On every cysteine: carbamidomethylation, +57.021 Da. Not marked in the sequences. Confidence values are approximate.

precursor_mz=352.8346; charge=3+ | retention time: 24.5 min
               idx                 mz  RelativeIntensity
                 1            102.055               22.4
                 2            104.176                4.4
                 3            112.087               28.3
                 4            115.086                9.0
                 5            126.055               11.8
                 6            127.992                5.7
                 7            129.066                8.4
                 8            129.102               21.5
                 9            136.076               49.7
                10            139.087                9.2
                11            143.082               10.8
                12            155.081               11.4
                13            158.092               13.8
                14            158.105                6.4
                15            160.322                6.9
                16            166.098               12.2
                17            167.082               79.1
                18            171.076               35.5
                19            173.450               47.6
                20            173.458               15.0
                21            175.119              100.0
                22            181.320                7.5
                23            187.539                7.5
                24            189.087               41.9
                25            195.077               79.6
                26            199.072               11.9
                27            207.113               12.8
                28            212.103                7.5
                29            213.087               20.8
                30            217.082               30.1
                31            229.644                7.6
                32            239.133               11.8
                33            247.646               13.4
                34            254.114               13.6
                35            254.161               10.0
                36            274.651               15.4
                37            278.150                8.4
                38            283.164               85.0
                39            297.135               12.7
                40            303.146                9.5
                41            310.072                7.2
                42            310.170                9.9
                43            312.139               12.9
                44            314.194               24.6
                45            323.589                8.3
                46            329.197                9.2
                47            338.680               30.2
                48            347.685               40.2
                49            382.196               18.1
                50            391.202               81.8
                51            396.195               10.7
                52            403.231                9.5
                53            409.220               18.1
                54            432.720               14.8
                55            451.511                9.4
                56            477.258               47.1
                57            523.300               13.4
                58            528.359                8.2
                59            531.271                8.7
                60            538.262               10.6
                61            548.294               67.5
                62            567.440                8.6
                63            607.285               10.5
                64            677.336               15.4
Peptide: QM(ox)SEAYRR (0.99)
Mods: oxidation on M2
Molecular formula: C42H69N15O15S
Calculated monoisotopic mass: 1055.4818 Da
Error: +0.1 ppm
Share of listed intensity explained: 54%
From protein: Isoleucine--tRNA ligase (ileS, Q8RH47)
Location: 651-658
Neutral mass: 1055.482 Da
Order taken from the database: Q1-M2, Y6-R7
Peak annotations:
  102.055 imm E
  112.087 imm R-NH3
  136.076 imm Y
  158.092 y1-NH3
  175.119 y1
  189.087 int. SE-CO
  199.072 int. SE-H2O
  212.103 b2-CH4SO
  217.082 int. SE
  239.133 y3-NH3++
  247.646 y3++
  274.651 y4-NH3++
  283.164 y4++
  314.194 y2-NH3
  338.680 y5-H2O++
  347.685 y5++
  382.196 y6-H2O++
  391.202 y6++
  477.258 y3-NH3
  548.294 y4-NH3
  677.336 y5-NH3

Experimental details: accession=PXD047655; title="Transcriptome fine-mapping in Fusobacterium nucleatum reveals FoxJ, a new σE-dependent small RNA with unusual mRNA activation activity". Species sampled: Fusobacterium nucleatum subsp. nucleatum ATCC 23726. Sample details: strain: ATCC 23726; material: cells; genome: NZ_CP028109.1. Protease for the digest: trypsin. The fragmentation method was HCD, and the measurements were made on Orbitrap Fusion.